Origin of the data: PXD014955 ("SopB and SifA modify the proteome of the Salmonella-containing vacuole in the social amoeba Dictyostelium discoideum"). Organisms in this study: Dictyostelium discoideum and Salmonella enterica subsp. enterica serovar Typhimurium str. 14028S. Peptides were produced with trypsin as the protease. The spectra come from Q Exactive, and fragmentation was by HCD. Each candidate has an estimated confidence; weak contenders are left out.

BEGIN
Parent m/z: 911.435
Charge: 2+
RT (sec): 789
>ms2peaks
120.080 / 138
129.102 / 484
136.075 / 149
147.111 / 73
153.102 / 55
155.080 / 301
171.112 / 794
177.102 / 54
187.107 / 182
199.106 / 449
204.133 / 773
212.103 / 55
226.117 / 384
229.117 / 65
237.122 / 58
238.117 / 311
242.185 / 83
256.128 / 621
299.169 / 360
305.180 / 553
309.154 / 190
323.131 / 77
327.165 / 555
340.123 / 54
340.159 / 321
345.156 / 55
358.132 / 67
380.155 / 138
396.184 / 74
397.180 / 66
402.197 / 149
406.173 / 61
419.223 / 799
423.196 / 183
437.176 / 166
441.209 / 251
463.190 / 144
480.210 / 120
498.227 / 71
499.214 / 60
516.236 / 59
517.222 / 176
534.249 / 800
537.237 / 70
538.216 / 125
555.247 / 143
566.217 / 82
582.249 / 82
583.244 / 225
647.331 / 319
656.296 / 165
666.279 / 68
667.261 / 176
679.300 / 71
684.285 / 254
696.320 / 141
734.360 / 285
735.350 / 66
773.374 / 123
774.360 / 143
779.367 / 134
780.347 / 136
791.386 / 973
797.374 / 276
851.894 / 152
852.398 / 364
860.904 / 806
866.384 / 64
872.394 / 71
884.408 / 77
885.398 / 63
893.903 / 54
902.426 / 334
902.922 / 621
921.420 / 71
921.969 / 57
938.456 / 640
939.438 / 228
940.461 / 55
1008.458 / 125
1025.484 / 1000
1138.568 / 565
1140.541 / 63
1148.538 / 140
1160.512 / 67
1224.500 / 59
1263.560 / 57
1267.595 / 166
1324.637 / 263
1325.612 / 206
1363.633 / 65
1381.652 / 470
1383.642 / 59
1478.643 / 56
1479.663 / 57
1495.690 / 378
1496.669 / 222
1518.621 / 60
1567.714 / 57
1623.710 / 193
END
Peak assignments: no assignments
Match: no peptide assigned